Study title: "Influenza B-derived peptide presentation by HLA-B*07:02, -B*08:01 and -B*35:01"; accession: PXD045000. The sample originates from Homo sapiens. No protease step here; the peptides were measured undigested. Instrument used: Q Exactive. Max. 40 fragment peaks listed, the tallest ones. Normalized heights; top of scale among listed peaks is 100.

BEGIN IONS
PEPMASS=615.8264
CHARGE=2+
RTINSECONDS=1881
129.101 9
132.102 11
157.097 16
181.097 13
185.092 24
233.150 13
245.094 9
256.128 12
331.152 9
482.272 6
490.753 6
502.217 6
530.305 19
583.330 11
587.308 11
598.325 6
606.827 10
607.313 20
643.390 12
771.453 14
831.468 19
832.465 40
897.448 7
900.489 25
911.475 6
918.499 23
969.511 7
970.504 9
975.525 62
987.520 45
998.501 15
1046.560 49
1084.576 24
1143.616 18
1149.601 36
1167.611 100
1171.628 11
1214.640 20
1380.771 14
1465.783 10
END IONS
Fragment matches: 132.102 is y(1) +L | 233.150 is y(2) +T | 831.468 is y(8) | 918.499 is y(9) +S | 975.525 is y(10) +G | 1046.560 is y(11) +A | 1143.616 is y(12) +P | 185.092 is b(2) +SP | 256.128 is b(3) +A | 897.448 is b(10) | 998.501 is b(11) +T | 900.489 is y(9)-H2O | 490.753 is b(11)-H2O++ | 157.097 is a(2) | 970.504 is a(11) | 606.827 is precursor-H2O++ | 607.313 is precursor-NH3++
Leading candidate: SPAGSGGRNLTTL [0.99]
Modified residues: none
From protein: Carbohydrate sulfotransferase 2 (CHST2, Q9Y4C5)
Position in protein: 235-247
Protein's organism: Homo sapiens
Measured neutral mass: 1229.638 Da
Probable co-eluting peptide: M(ox)PSEQIRNQL (2+, m/z 616.31): 245.094 is b(2) | 530.305 is y(4) | 643.390 is y(5) | 987.520 is y(8) | 1084.576 is y(9)